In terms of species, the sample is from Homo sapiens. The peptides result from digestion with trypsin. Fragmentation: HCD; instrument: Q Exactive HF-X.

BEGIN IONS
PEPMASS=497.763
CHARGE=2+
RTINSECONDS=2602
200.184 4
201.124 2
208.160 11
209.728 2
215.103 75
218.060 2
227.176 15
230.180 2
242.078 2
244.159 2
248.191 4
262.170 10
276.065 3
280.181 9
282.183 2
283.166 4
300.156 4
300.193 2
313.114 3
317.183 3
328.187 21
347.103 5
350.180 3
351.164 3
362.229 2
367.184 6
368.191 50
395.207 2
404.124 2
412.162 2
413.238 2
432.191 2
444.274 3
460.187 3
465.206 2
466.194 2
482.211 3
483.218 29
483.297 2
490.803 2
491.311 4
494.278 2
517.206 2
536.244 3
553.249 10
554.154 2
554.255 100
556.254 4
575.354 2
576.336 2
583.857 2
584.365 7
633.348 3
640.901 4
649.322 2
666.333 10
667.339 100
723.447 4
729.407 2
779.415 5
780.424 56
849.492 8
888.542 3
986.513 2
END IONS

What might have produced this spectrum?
{"DVIIADC(+57.02)GK(+4.03)": "99%"}

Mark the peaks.
y2 = 208.160; b2 = 215.103; internal-C(+57.02)G = 218.060; internal-II = 227.176; internal-DC(+57.02) = 276.065; internal-IAD = 300.156; a3 = 300.193; b3 = 328.187; internal-ADC(+57.02) = 347.103; y3-H2O = 350.180; y3-NH3 = 351.164; y3 = 368.191; internal-ADC(+57.02)G = 404.124; internal-IIAD = 413.238; internal-IADC(+57.02) = 460.187; y4-H2O = 465.206; y4-NH3 = 466.194; y4 = 483.218; y5-H2O = 536.244; y5 = 554.255; y6 = 667.339; y7 = 780.424

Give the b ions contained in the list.
b2 and b3.